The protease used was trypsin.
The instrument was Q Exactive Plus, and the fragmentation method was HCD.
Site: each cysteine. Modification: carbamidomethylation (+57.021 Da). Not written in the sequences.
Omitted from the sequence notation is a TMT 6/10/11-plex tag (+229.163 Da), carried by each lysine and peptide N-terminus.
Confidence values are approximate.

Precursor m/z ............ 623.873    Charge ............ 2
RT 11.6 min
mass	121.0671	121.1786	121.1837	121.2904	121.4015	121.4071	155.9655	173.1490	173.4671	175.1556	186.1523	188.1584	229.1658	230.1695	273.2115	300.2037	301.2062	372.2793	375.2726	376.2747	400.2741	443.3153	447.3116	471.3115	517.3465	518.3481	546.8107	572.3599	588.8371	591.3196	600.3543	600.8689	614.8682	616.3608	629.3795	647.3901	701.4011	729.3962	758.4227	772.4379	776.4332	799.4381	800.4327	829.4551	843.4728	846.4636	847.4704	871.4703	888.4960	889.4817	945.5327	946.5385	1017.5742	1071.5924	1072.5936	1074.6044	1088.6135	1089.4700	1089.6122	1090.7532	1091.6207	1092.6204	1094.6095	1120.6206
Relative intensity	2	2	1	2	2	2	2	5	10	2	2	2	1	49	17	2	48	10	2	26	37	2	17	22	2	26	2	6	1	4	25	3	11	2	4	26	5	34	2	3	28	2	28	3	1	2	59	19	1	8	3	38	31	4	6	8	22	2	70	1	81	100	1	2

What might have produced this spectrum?
AVAEEAAK
ID confidence: 99%

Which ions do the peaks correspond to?
y6+ (847.4704); tag ion (230.1695); b1+ (301.2062); y7+ (946.5385); b2+ (400.2741); b5+ (729.3962); y5+ (776.4332); b6+ (800.4327); y3+ (518.3481); y4+ (647.3901); y1+ (376.2747); b4+ (600.3543); b3+ (471.3115); b7+ (871.4703); y2+ (447.3116); a1+ (273.2115); p-H2O++ (614.8682); a2+ (372.2793); a4+ (572.3599); a5+ (701.4011); y4-H2O+ (629.3795); a6+ (772.4379); y6-H2O+ (829.4551); y5-H2O+ (758.4227); a3+ (443.3153); a7+ (843.4728)

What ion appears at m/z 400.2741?
m/z 400.2741 is assigned as b2+, that is, the first 2 residues (AV), charge 1+.

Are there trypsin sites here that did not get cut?
No site was missed.

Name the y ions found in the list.
y1, y2, y3, y4, y5, y6 and y7.

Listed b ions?
b1, b2, b3, b4, b5, b6 and b7.